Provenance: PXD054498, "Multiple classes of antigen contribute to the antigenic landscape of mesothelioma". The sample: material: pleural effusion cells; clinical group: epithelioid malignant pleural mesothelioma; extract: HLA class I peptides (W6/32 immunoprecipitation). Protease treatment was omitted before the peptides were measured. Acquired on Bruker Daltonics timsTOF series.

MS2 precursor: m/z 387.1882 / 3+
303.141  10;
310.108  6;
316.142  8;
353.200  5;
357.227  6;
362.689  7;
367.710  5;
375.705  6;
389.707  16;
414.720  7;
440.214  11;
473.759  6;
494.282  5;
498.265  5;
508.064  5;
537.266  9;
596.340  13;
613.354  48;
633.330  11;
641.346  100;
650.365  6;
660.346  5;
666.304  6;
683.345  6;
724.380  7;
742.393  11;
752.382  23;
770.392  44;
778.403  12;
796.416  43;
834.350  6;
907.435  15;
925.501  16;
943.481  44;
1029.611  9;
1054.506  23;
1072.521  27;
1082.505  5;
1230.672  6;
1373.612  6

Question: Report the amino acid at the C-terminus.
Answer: F, that is, phenylalanine.

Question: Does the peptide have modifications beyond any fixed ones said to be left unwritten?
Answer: No modification to report.

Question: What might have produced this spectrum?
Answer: SEFLRSHHF
Confidence: firm

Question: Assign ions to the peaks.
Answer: 303.14 = y2, 357.23 = int(LRS), 389.71 = y6-18^2, 494.28 = int(LRSH), 633.33 = b5, 666.30 = y5-17, 778.40 = y6-18, 796.42 = y6, 943.48 = y7, 1054.51 = y8-18, 1072.52 = y8

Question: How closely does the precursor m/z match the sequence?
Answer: Theoretical m/z 387.1930; mass error -12.3 ppm.

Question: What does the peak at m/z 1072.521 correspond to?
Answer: Peak at m/z 1072.521, assigned y8: the last 8 residues (EFLRSHHF), charge 1+.

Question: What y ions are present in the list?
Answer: y2, y6, y7 and y8.

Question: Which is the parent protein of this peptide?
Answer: A-kinase anchor protein 10, mitochondrial (AKAP10, O43572), residues 357 to 365.